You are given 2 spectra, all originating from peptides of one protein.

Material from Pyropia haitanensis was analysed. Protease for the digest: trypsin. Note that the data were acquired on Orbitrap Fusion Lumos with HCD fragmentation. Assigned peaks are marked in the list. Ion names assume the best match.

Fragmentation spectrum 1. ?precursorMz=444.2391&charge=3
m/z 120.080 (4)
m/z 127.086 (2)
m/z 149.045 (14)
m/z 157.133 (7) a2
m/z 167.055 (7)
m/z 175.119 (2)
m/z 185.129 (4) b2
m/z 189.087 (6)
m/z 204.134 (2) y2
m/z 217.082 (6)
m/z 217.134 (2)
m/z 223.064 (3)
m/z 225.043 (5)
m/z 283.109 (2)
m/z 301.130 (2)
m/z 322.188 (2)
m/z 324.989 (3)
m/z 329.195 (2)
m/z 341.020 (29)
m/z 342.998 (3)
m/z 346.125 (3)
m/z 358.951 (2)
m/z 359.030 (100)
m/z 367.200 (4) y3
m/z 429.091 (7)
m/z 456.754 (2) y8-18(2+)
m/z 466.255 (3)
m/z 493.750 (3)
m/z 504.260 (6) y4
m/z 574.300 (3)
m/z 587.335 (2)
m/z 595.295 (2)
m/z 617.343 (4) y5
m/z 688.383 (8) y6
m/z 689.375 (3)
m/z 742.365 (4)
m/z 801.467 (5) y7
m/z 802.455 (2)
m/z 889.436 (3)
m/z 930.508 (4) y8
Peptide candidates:
#1 LASEELAIHYGK, 99%

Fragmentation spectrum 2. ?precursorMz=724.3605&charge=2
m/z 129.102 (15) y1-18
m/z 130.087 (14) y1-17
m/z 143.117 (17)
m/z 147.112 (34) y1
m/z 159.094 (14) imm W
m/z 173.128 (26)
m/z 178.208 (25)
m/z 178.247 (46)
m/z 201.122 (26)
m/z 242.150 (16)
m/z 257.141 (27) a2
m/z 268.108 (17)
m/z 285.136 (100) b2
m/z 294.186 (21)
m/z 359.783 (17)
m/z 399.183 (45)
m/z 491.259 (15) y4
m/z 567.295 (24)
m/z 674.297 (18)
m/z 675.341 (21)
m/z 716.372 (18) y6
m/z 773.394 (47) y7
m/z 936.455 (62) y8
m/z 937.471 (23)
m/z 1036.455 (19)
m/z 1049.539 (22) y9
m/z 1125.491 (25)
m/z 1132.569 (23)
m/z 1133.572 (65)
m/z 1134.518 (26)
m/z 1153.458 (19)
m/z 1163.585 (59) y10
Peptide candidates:
#1 FHNIYGPQGTWK, 99%

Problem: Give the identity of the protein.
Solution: Uncharacterized protein (I4F81_004371, A0ACC3BVT1, Pyropia yezoensis).

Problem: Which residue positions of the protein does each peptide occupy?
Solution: LASEELAIHYGK (157-168), FHNIYGPQGTWK (179-190).

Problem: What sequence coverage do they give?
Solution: Sequence coverage: 24/351 residues, 7%.